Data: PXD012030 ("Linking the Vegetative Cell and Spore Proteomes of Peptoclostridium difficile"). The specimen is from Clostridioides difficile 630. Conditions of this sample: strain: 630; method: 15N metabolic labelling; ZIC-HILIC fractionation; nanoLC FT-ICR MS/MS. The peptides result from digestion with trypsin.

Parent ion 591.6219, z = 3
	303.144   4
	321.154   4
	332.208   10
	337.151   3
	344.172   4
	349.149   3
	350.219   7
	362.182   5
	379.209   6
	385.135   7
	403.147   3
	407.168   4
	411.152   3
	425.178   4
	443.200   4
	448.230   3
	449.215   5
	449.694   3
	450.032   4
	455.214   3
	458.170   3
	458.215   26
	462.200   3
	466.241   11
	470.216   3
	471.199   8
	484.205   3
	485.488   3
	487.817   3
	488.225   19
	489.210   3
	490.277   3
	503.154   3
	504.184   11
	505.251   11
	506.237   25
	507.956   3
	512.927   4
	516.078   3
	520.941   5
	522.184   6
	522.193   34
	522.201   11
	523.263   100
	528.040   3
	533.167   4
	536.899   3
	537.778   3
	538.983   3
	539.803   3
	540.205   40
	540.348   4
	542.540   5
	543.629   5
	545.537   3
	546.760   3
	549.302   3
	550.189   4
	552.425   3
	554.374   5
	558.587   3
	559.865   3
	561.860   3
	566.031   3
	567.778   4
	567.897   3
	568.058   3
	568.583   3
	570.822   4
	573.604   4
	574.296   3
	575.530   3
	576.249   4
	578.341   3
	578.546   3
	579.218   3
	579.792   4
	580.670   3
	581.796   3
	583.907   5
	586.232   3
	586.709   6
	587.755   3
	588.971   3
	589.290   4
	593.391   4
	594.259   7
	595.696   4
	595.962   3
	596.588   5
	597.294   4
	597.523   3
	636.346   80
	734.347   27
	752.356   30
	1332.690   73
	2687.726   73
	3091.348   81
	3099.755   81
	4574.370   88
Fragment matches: 379.209: y(3), 466.241: y(4), 523.263: y(5), 636.346: y(6), 350.219: b(3), 752.356: b(7), 362.182: y(3)-NH3, 448.230: y(4)-H2O, 449.215: y(4)-NH3, 505.251: y(5)-H2O, 506.237: y(5)-NH3, 332.208: b(3)-H2O, 490.277: b(5)-H2O, 734.347: b(7)-H2O, 349.149: GSGF internal, 403.147: GTED internal, 425.178: HGTE internal
Interpretation: LVHGTEDVGNDIGSGFR
Match confidence: 0.90
Mods: none; Molecular formula: C75H117N23O27; Mass error: -2.8 ppm; Explained intensity: 29%; Backbone bonds with an ion: 6 of 16; Protein: Lipoprotein (CD630_14860, Q18C05); Location: 165-181; Observed mass: 1771.844 Da; Residues the ladder does not order: L1-H3, G4-D7, V8-D11, G15-R17